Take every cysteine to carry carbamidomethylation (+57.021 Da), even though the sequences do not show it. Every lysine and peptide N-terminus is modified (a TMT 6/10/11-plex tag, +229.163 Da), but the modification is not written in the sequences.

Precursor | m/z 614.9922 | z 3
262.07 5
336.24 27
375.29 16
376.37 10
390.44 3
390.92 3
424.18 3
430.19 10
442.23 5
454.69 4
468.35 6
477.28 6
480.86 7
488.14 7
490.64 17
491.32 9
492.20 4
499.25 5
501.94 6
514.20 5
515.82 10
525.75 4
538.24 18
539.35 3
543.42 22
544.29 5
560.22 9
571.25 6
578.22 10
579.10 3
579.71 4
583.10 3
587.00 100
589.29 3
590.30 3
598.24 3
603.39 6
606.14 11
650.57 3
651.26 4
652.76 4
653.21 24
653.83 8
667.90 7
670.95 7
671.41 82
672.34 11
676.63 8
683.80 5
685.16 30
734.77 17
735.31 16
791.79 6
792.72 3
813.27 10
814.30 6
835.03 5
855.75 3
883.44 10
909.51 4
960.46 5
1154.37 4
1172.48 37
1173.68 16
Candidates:
- EALQPDFQFYISR | secure, 99%
Matched intensity: 67%
Protein: Serine hydroxymethyltransferase (gylA, B1X4T2)
Residues: 282-294
Neutral mass: 1841.955 Da
Residues whose order the peaks leave open: E1-A2, P5-D6, F9-Y10
Peak assignments: 262.07: y2, 375.29: y3, 685.16: y5, 813.27: y6, 960.46: y7, 480.86: y7++, 1172.48: y9, 587.00: y9++, 430.19: b2, 543.42: b3, 671.41: b4, 336.24: b4++, 883.44: b6, 442.23: b6++, 515.82: b7++, 579.71: b8++, 734.77: b10++, 835.03: b12++, 538.24: y4 or y8++, 578.22: y9-NH3++ or y9-H2O++, 653.21: b9++ or b4-H2O, 544.29: b3 isotope, 672.34: b4 isotope, 814.30: y6 isotope

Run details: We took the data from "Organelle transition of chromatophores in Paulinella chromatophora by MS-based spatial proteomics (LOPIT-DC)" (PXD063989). Species of origin: Paulinella chromatophora. Experimental condition: material: cells; channels: 10 differential centrifugation fractions plus whole cell lysate. Proteins were subjected to digestion with trypsin. Precursors were fragmented using CID; instrument: Orbitrap Fusion Lumos. Low-resolution MS/MS; allow 0.5 m/z on fragment masses.